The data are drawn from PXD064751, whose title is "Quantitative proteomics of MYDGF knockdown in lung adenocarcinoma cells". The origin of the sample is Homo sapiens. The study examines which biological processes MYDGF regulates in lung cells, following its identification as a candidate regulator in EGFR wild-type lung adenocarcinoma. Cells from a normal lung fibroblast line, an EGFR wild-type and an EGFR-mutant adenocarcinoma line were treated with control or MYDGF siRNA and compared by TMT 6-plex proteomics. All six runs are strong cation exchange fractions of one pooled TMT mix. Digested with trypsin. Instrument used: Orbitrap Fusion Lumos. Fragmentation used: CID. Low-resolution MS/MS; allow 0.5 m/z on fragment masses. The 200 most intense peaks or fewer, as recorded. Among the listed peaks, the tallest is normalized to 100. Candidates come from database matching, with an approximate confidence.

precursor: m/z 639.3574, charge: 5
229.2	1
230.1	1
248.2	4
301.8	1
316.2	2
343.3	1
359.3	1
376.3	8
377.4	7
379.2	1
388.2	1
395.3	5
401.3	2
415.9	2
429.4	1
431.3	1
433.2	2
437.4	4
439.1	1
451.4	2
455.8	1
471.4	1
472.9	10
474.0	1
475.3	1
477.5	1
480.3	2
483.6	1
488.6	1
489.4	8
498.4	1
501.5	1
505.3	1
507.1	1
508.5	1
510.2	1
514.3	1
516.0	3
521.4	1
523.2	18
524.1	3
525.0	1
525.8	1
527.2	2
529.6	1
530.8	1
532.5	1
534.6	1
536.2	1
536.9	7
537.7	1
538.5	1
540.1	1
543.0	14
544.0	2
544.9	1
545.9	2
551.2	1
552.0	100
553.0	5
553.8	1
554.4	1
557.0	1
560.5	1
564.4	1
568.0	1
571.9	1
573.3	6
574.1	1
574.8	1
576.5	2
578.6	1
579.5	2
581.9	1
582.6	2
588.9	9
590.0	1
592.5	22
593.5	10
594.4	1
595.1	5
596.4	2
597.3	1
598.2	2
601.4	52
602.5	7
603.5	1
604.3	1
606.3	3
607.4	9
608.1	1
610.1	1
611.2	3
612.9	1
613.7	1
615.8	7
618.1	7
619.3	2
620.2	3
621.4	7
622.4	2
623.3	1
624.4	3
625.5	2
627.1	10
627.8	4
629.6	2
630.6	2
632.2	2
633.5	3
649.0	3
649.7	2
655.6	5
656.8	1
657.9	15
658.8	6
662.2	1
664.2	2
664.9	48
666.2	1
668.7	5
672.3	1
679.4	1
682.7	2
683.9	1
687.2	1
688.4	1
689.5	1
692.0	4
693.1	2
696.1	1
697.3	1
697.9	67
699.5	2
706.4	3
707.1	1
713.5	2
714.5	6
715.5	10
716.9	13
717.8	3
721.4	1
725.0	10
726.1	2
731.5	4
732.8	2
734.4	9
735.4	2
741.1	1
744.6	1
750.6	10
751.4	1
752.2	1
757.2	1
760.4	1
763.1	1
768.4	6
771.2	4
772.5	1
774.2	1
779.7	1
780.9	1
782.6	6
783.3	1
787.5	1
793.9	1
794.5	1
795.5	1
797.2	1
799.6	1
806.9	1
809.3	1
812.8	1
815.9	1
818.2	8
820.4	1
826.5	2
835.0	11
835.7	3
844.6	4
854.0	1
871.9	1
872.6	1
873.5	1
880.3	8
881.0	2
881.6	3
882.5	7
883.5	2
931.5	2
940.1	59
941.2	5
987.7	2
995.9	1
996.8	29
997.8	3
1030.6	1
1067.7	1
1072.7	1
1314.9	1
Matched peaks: y1 (376.3), y6++ (472.9), y7++ (523.2), y8++ (552.0), y9++ (601.4), y10++ (657.9), y11++ (715.5), b3 (621.4), b4 (734.4), b8++ (725.0), b10++ (818.2), b11++ (882.5), b13++ (996.8), b12++ or b21+++ (940.1), b3 M+1 (622.4), b4 M+1 (735.4)
Likeliest peptide: (+229.16)-YLDIPK(+229.16)M(+15.99)LDAEDIVGTARPDEK(+229.16) (99%)
Modifications: a TMT 6/10/11-plex tag on the N-terminus, a TMT 6/10/11-plex tag on K6, oxidation on M7 and a TMT 6/10/11-plex tag on K22 | Molecular formula: C133[13C]12H237N30[15N]3O44S | Theoretical neutral mass: 3191.7357 Da | Backbone bonds with an ion: 11 of 21 | Protein: Alpha-actinin-1 (ACTN1, P12814) | Location: 215-236 | Protein's organism: Homo sapiens | Precursor neutral mass: 3191.751 Da | Stretches of unproven order: Y1-D3, P5-L8, D9-A10, A17-E21